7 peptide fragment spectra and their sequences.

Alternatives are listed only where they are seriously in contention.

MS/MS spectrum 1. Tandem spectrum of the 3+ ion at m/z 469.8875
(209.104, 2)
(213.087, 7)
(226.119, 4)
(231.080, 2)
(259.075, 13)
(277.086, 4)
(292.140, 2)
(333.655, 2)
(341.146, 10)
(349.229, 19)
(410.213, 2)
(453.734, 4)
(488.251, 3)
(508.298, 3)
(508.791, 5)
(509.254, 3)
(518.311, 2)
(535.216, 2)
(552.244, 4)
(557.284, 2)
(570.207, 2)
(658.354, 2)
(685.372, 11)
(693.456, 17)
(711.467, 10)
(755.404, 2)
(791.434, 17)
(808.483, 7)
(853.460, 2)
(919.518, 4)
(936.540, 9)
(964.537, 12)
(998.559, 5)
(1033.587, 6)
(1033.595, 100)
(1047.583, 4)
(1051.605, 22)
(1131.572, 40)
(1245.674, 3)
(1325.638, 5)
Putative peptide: EM(ox)PQDLR(+6)S(ph)PAR(+6)
Match confidence: 99%
Mods: oxidation on M2, a heavy SILAC label on R7, phosphorylation on S8 and a heavy SILAC label on R11 | Calculated mass: 1406.6416 Da | Measured neutral mass: 1406.641 Da
Matched peaks:
(209.104, 2) (unknown)
(213.087, 7) (b2-CH4SO)
(226.119, 4) (internal PQ)
(231.080, 2) (unknown)
(259.075, 13) (b2-H2O)
(277.086, 4) (b2)
(292.140, 2) (unknown)
(333.655, 2) (unknown)
(341.146, 10) (internal PQD)
(349.229, 19) (y3)
(410.213, 2) (unknown)
(453.734, 4) (y7²⁺)
(488.251, 3) (unknown)
(508.298, 3) (unknown)
(508.791, 5) (unknown)
(509.254, 3) (y8-NH3²⁺)
(518.311, 2) (unknown)
(535.216, 2) (unknown)
(552.244, 4) (unknown)
(557.284, 2) (y9-H2O²⁺)
(570.207, 2) (unknown)
(658.354, 2) (unknown)
(685.372, 11) (unknown)
(693.456, 17) (y6-H3PO4)
(711.467, 10) (unknown)
(755.404, 2) (unknown)
(791.434, 17) (y6)
(808.483, 7) (y7-H3PO4)
(853.460, 2) (unknown)
(919.518, 4) (unknown)
(936.540, 9) (y8-H3PO4)
(964.537, 12) (unknown)
(998.559, 5) (unknown)
(1033.587, 6) (unknown)
(1033.595, 100) (y9-H3PO4)
(1047.583, 4) (unknown)
(1051.605, 22) (unknown)
(1131.572, 40) (y9)
(1245.674, 3) (unknown)
(1325.638, 5) (unknown)

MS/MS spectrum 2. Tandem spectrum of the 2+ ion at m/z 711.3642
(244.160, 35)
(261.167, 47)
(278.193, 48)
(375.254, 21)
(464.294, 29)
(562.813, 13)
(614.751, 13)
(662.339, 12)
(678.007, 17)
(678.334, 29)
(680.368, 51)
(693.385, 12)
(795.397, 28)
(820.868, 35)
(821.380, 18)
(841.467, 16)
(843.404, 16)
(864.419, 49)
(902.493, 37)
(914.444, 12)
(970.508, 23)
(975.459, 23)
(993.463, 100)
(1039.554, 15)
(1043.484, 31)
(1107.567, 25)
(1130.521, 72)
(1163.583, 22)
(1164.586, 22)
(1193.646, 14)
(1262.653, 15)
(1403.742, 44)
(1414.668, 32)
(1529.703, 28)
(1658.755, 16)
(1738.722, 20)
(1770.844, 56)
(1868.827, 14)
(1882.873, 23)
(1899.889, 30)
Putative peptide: SAVGHEYVAEVEK(+4)
Match confidence: 90%
Mods: a SILAC label on K13 | Calculated mass: 1420.7136 Da | Measured neutral mass: 1420.714 Da
Matched peaks:
(244.160, 35) (unknown)
(261.167, 47) (unknown)
(278.193, 48) (unknown)
(375.254, 21) (unknown)
(464.294, 29) (unknown)
(562.813, 13) (unknown)
(614.751, 13) (unknown)
(662.339, 12) (unknown)
(678.007, 17) (unknown)
(678.334, 29) (unknown)
(680.368, 51) (unknown)
(693.385, 12) (unknown)
(795.397, 28) (unknown)
(820.868, 35) (unknown)
(821.380, 18) (unknown)
(841.467, 16) (y7)
(843.404, 16) (b8)
(864.419, 49) (unknown)
(902.493, 37) (unknown)
(914.444, 12) (b9)
(970.508, 23) (y8)
(975.459, 23) (unknown)
(993.463, 100) (unknown)
(1039.554, 15) (unknown)
(1043.484, 31) (b10)
(1107.567, 25) (y9)
(1130.521, 72) (unknown)
(1163.583, 22) (unknown)
(1164.586, 22) (y10)
(1193.646, 14) (unknown)
(1262.653, 15) (unknown)
(1403.742, 44) (unknown)
(1414.668, 32) (unknown)
(1529.703, 28) (unknown)
(1658.755, 16) (unknown)
(1738.722, 20) (unknown)
(1770.844, 56) (unknown)
(1868.827, 14) (unknown)
(1882.873, 23) (unknown)
(1899.889, 30) (unknown)

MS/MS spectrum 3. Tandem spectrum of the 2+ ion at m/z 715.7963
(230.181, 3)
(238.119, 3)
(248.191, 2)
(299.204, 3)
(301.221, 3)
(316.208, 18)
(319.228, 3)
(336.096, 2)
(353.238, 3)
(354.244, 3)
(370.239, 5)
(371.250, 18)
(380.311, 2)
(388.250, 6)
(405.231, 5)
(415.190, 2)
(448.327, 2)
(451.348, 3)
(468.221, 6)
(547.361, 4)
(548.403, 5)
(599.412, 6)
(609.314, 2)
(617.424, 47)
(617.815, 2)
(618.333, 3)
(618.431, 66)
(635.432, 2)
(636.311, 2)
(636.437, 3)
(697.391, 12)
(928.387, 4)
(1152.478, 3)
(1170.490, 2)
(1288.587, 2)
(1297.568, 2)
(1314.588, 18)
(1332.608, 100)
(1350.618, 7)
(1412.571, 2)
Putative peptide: R(+6)HES(ph)EEGDSHR(+6)
Match confidence: 90%
Mods: a heavy SILAC label on R1, phosphorylation on S4 and a heavy SILAC label on R11 | Calculated mass: 1429.5774 Da | Measured neutral mass: 1429.578 Da
Matched peaks:
(230.181, 3) (unknown)
(238.119, 3) (unknown)
(248.191, 2) (unknown)
(299.204, 3) (unknown)
(301.221, 3) (unknown)
(316.208, 18) (unknown)
(319.228, 3) (unknown)
(336.096, 2) (unknown)
(353.238, 3) (unknown)
(354.244, 3) (unknown)
(370.239, 5) (unknown)
(371.250, 18) (unknown)
(380.311, 2) (unknown)
(388.250, 6) (unknown)
(405.231, 5) (y3)
(415.190, 2) (unknown)
(448.327, 2) (unknown)
(451.348, 3) (unknown)
(468.221, 6) (unknown)
(547.361, 4) (unknown)
(548.403, 5) (unknown)
(599.412, 6) (unknown)
(609.314, 2) (unknown)
(617.424, 47) (unknown)
(617.815, 2) (unknown)
(618.333, 3) (unknown)
(618.431, 66) (unknown)
(635.432, 2) (unknown)
(636.311, 2) (unknown)
(636.437, 3) (unknown)
(697.391, 12) (unknown)
(928.387, 4) (b8-H3PO4)
(1152.478, 3) (b10-H3PO4)
(1170.490, 2) (y10-H3PO4)
(1288.587, 2) (unknown)
(1297.568, 2) (unknown)
(1314.588, 18) (unknown)
(1332.608, 100) (unknown)
(1350.618, 7) (unknown)
(1412.571, 2) (unknown)

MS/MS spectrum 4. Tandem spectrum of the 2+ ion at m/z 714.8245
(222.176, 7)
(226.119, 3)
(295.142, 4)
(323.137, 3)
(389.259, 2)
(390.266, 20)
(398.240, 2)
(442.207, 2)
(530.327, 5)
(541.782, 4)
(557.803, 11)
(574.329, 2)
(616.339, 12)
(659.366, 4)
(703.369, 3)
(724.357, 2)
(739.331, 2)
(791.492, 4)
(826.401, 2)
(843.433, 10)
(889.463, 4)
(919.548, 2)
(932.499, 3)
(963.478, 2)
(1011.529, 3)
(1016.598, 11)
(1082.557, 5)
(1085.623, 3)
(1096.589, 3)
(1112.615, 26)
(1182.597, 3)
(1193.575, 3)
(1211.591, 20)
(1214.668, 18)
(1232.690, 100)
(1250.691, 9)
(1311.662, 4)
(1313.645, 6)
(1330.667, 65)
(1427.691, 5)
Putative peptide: FS(ph)PQK(+4)EAS(ph)PAAK(+4)
Match confidence: 99%
Mods: phosphorylation on S2, a SILAC label on K5, phosphorylation on S8 and a SILAC label on K12 | Calculated mass: 1427.6339 Da | Measured neutral mass: 1427.634 Da
Matched peaks:
(222.176, 7) (y2)
(226.119, 3) (unknown)
(295.142, 4) (unknown)
(323.137, 3) (unknown)
(389.259, 2) (unknown)
(390.266, 20) (y4)
(398.240, 2) (unknown)
(442.207, 2) (b4-H3PO4)
(530.327, 5) (y6-H3PO4)
(541.782, 4) (unknown)
(557.803, 11) (y10²⁺)
(574.329, 2) (b5-H3PO4)
(616.339, 12) (unknown)
(659.366, 4) (y7-H3PO4)
(703.369, 3) (b6-H3PO4)
(724.357, 2) (unknown)
(739.331, 2) (y7-H2O)
(791.492, 4) (y8-H3PO4)
(826.401, 2) (unknown)
(843.433, 10) (unknown)
(889.463, 4) (y8)
(919.548, 2) (y9-H3PO4)
(932.499, 3) (unknown)
(963.478, 2) (unknown)
(1011.529, 3) (unknown)
(1016.598, 11) (y10-H3PO4)
(1082.557, 5) (unknown)
(1085.623, 3) (unknown)
(1096.589, 3) (y10-H2O)
(1112.615, 26) (unknown)
(1182.597, 3) (unknown)
(1193.575, 3) (unknown)
(1211.591, 20) (unknown)
(1214.668, 18) (unknown)
(1232.690, 100) (unknown)
(1250.691, 9) (unknown)
(1311.662, 4) (unknown)
(1313.645, 6) (unknown)
(1330.667, 65) (unknown)
(1427.691, 5) (unknown)

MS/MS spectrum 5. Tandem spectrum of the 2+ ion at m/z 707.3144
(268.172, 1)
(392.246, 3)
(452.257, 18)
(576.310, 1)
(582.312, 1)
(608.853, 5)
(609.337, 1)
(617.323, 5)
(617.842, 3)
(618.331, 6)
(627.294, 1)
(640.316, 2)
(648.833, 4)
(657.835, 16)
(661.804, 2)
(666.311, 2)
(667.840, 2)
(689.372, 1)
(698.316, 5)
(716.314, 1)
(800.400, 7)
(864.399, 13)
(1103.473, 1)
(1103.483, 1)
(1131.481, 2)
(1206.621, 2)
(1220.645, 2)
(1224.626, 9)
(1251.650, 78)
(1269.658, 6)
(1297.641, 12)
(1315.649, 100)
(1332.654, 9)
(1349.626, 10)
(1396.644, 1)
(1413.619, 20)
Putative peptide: M(ox)TSER(+6)APS(ph)PSSR(+6)
Match confidence: 90%
Mods: oxidation on M1, a heavy SILAC label on R5, phosphorylation on S8 and a heavy SILAC label on R12 | Calculated mass: 1412.6158 Da | Measured neutral mass: 1412.614 Da
Matched peaks:
(268.172, 1) (y2)
(392.246, 3) (unknown)
(452.257, 18) (y4)
(576.310, 1) (unknown)
(582.312, 1) (unknown)
(608.853, 5) (unknown)
(609.337, 1) (unknown)
(617.323, 5) (unknown)
(617.842, 3) (unknown)
(618.331, 6) (y6-H3PO4)
(627.294, 1) (b5)
(640.316, 2) (unknown)
(648.833, 4) (unknown)
(657.835, 16) (unknown)
(661.804, 2) (unknown)
(666.311, 2) (unknown)
(667.840, 2) (unknown)
(689.372, 1) (y7-H3PO4)
(698.316, 5) (b6)
(716.314, 1) (y6)
(800.400, 7) (unknown)
(864.399, 13) (b8-H3PO4)
(1103.473, 1) (unknown)
(1103.483, 1) (unknown)
(1131.481, 2) (unknown)
(1206.621, 2) (unknown)
(1220.645, 2) (unknown)
(1224.626, 9) (unknown)
(1251.650, 78) (unknown)
(1269.658, 6) (unknown)
(1297.641, 12) (unknown)
(1315.649, 100) (unknown)
(1332.654, 9) (unknown)
(1349.626, 10) (unknown)
(1396.644, 1) (unknown)
(1413.619, 20) (prec)

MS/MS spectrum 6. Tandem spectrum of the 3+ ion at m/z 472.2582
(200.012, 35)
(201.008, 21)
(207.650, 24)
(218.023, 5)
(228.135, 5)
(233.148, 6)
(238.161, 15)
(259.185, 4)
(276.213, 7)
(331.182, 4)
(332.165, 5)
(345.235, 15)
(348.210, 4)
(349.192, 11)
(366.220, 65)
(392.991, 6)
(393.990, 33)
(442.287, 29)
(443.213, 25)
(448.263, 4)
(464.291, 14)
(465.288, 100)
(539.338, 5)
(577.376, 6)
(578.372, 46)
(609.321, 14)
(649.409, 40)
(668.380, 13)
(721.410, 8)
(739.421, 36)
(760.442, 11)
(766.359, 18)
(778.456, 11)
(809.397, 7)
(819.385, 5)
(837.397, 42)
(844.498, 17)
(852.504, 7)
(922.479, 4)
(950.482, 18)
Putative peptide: LR(+6)S(ph)PPEALVQGR(+6)
Match confidence: 99%
Mods: a heavy SILAC label on R2, phosphorylation on S3 and a heavy SILAC label on R12 | Calculated mass: 1413.7532 Da | Measured neutral mass: 1413.753 Da
Matched peaks:
(200.012, 35) (unknown)
(201.008, 21) (unknown)
(207.650, 24) (unknown)
(218.023, 5) (unknown)
(228.135, 5) (internal VQ)
(233.148, 6) (y4²⁺)
(238.161, 15) (y2)
(259.185, 4) (b2-NH3)
(276.213, 7) (b2)
(331.182, 4) (unknown)
(332.165, 5) (unknown)
(345.235, 15) (b3-H3PO4)
(348.210, 4) (y3-H2O)
(349.192, 11) (y3-NH3)
(366.220, 65) (y3)
(392.991, 6) (unknown)
(393.990, 33) (unknown)
(442.287, 29) (b4-H3PO4)
(443.213, 25) (b3)
(448.263, 4) (y4-NH3)
(464.291, 14) (unknown)
(465.288, 100) (y4)
(539.338, 5) (b5-H3PO4)
(577.376, 6) (unknown)
(578.372, 46) (y5)
(609.321, 14) (unknown)
(649.409, 40) (y6)
(668.380, 13) (b6-H3PO4)
(721.410, 8) (unknown)
(739.421, 36) (b7-H3PO4)
(760.442, 11) (y7-H2O)
(766.359, 18) (b6)
(778.456, 11) (y7)
(809.397, 7) (a7)
(819.385, 5) (b7-H2O)
(837.397, 42) (b7)
(844.498, 17) (unknown)
(852.504, 7) (b8-H3PO4)
(922.479, 4) (a8)
(950.482, 18) (b8)

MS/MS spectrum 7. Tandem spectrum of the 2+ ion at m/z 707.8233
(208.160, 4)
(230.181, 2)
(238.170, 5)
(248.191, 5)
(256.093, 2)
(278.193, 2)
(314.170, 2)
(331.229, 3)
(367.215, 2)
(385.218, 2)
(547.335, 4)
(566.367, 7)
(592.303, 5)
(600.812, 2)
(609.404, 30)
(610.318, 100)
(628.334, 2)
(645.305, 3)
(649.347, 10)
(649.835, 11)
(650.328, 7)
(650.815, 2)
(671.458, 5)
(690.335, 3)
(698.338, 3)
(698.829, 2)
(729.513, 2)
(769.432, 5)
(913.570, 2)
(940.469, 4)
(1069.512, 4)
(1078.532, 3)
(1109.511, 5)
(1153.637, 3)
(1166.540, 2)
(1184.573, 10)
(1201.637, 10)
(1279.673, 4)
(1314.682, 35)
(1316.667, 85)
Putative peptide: DK(+4)EGDR(+6)AS(ph)EEGK(+4)
Match confidence: 90%
Mods: a SILAC label on K2, a heavy SILAC label on R6, phosphorylation on S8 and a SILAC label on K12 | Calculated mass: 1413.6320 Da | Measured neutral mass: 1413.632 Da
Matched peaks:
(208.160, 4) (y2)
(230.181, 2) (unknown)
(238.170, 5) (unknown)
(248.191, 5) (unknown)
(256.093, 2) (unknown)
(278.193, 2) (unknown)
(314.170, 2) (unknown)
(331.229, 3) (unknown)
(367.215, 2) (unknown)
(385.218, 2) (unknown)
(547.335, 4) (unknown)
(566.367, 7) (unknown)
(592.303, 5) (unknown)
(600.812, 2) (unknown)
(609.404, 30) (unknown)
(610.318, 100) (unknown)
(628.334, 2) (unknown)
(645.305, 3) (unknown)
(649.347, 10) (unknown)
(649.835, 11) (unknown)
(650.328, 7) (y11²⁺)
(650.815, 2) (unknown)
(671.458, 5) (unknown)
(690.335, 3) (unknown)
(698.338, 3) (unknown)
(698.829, 2) (prec-H2O²⁺)
(729.513, 2) (unknown)
(769.432, 5) (unknown)
(913.570, 2) (unknown)
(940.469, 4) (y9-H3PO4)
(1069.512, 4) (y10-H3PO4)
(1078.532, 3) (unknown)
(1109.511, 5) (b10-H3PO4)
(1153.637, 3) (unknown)
(1166.540, 2) (b11-H3PO4)
(1184.573, 10) (unknown)
(1201.637, 10) (y11-H3PO4)
(1279.673, 4) (unknown)
(1314.682, 35) (unknown)
(1316.667, 85) (unknown)

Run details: The analysed material came from Homo sapiens. The protein sample was treated with trypsin for digestion. The experiment used Q Exactive HF-X as its mass spectrometer. Fragments with a clear isotope pattern were recalculated as singly charged ions.